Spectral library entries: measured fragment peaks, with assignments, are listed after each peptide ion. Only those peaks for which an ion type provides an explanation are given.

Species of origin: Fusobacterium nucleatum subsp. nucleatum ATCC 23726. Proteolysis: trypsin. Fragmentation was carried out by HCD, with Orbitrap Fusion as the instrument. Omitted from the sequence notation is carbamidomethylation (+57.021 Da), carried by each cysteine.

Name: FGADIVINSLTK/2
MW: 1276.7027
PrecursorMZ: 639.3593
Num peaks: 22
120.081 100 F immonium
129.102 23 y(1)-H2O
130.086 10 y(1)-NH3
147.113 23 y(1)
177.102 19 a(2)
205.097 71 b(2)
244.093 14 int GAD
248.161 18 y(2)
276.135 20 b(3)
297.156 10 int INS-H2O
315.167 14 int INS
328.187 11 int DIV
357.178 9 int GADI
361.245 8 y(3)
391.162 38 b(4)
414.236 7 int VINS
448.277 18 y(4)
562.320 29 y(5)
675.405 35 y(6)
774.474 40 y(7)
887.556 11 y(8)
1002.582 12 y(9)
Est. probability: 0.99

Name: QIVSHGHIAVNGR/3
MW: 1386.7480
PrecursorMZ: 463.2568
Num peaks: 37
158.093 8 y(1)-NH3
167.093 16 int HG-CO
175.119 20 y(1)
195.088 28 int HG
197.104 6 int SH-CO
214.156 21 a(2)
215.115 5 y(2)-NH3
223.156 8 int HI-CO
224.140 13 b(2)-H2O
225.099 18 int SH
232.141 5 y(2)
251.151 5 int HI
282.120 9 int SHG
308.173 6 int GHI
323.209 5 b(3)-H2O
329.158 13 y(3)-NH3
346.184 15 y(3)
371.194 8 b(7)-H2O++
371.688 5 b(7)-NH3++
379.210 6 int GHIA
381.190 6 int VSHG
383.721 8 y(7)++
412.232 6 y(8)++
419.180 7 int SHGH
428.228 5 y(4)-NH3
445.253 28 y(4)
480.761 15 y(9)++
499.264 6 y(5)-NH3
516.291 100 y(5)
524.278 11 y(10)++
573.812 8 y(11)++
604.322 7 b(6)-H2O
605.309 9 b(6)-NH3
629.375 57 y(6)
742.367 12 b(7)-NH3
766.435 24 y(7)
823.457 44 y(8)
Est. probability: 0.99

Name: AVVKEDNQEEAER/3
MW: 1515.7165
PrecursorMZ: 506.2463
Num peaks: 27
143.118 100 a(2)
158.092 18 y(1)-NH3
171.113 36 b(2)
175.119 39 y(1)
228.171 17 int VK
287.136 6 y(2)-NH3
304.162 11 y(2)
357.214 8 int VKE
373.174 7 int KED
375.199 41 y(3)
378.698 6 b(7)++
472.240 9 int VKED
486.232 16 y(4)-H2O
504.243 70 y(4)
615.276 15 y(5)-H2O
615.767 16 y(10)-NH3++
624.280 16 y(10)++
633.285 45 y(5)
642.347 9 b(6)
665.300 8 y(11)-NH3++
744.319 15 y(6)-NH3
756.392 6 b(7)
761.344 6 y(6)
875.389 8 y(7)
990.415 14 y(8)
1102.432 12 y(9)-NH3
1119.454 24 y(9)
Est. probability: 0.99